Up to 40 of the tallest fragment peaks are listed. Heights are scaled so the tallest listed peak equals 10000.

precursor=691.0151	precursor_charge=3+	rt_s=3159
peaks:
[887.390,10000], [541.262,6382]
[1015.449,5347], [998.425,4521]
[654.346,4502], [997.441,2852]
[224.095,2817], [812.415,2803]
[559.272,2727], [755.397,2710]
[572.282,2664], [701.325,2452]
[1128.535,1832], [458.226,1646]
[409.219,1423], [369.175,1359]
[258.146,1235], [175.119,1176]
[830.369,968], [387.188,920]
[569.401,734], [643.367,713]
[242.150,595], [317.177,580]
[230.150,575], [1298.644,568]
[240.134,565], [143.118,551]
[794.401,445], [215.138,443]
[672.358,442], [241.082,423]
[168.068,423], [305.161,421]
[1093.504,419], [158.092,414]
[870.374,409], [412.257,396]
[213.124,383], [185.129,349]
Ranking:
* (+57.02)-VTEATITGLIQGEEYSFR (prob. 75%)
Measured neutral mass: 2070.023 Da
Identified fragments: 887.390 = y(7), 541.262 = b(5)-H2O, 1015.449 = y(8), 998.425 = y(8)-NH3, 654.346 = b(6)-H2O, 997.441 = y(8)-H2O, 812.415 = b(8)-H2O, 559.272 = b(5), 755.397 = b(7)-H2O, 572.282 = y(4), 701.325 = y(5), 1128.535 = y(9), 458.226 = b(4), 409.219 = y(3), 369.175 = b(3)-H2O, 258.146 = b(2), 175.119 = y(1), 830.369 = y(6), 387.188 = b(3), 242.150 = int IQ, 230.150 = a(2), 1298.644 = y(11), 240.134 = b(2)-H2O, 215.138 = int TI, 672.358 = b(6), 305.161 = y(2)-NH3, 158.092 = y(1)-NH3, 412.257 = int GLIQ

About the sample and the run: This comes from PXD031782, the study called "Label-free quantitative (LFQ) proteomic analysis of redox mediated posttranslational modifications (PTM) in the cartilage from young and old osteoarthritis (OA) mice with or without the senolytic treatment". organism=Mus musculus. The study asks whether intra-articular senolytic treatment (UBX0101, a p53/MDM2 interaction inhibitor) changes oxidative post-translational modifications (advanced glycation and lipoxidation end products) and protein abundance in knee joint cartilage of young and aged mice with surgically induced osteoarthritis. Young (10 week) and aged (19 month) male mice received anterior cruciate ligament transection and then vehicle or UBX0101 injections, and cartilage proteins were analysed by label-free proteomics. Experimental condition: strain: C57BL/6; material: knee joint cartilage; health: osteoarthritis (anterior cruciate ligament transection). Cleaved with trypsin. Note that the instrument was Q Exactive HF.